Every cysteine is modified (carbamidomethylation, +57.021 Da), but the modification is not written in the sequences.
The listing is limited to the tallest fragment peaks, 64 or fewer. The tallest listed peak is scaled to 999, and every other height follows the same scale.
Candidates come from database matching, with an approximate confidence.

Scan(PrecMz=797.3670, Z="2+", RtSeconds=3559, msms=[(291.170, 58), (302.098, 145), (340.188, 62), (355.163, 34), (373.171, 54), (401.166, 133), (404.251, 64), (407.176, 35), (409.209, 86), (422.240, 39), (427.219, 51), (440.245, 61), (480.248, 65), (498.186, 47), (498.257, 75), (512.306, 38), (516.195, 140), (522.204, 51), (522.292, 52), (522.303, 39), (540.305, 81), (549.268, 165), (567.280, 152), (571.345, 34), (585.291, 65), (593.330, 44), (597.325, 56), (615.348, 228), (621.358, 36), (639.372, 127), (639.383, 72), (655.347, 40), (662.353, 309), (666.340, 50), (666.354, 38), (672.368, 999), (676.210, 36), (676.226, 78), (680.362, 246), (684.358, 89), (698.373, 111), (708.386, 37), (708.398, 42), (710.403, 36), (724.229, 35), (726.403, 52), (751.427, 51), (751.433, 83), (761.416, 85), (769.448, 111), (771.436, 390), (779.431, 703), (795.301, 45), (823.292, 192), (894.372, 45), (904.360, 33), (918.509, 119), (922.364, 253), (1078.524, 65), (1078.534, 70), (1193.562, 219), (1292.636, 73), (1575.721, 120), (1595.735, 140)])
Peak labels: y3 +GSK at 291.170, y4 +L at 404.251, y6 +PN at 615.348, y7 +G at 672.368, y8 +V at 771.436, y9 +F at 918.509, y10 +C at 1078.534, y11 +D at 1193.562, y12 +V at 1292.636, b3 +GDE at 302.098, b4 +V at 401.166, b5 +D at 516.195, b6 +C at 676.226, b7 +F at 823.292, b8 +V at 922.364, y7-17 at 655.347, b5-18 at 498.186, b8-18 at 904.360, a4 at 373.171, a7 at 795.301, a8 at 894.372, CFV internal at 407.176, VDCF internal at 522.204
Possible identities: {"GDEVDCFVGPNLGSK": "high, 99%"}
Intensity explained: 48%
Source protein: Uncharacterized protein (A0A6M4B9T0)
Location: 680-694
Precursor neutral mass: 1592.719 Da
Termini: one end was not made by the enzyme
Residues the ladder does not order: G1-E3, P10-N11, G13-K15

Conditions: The proteins had been digested by trypsin. Mass spectrometer used: timsTOF HT.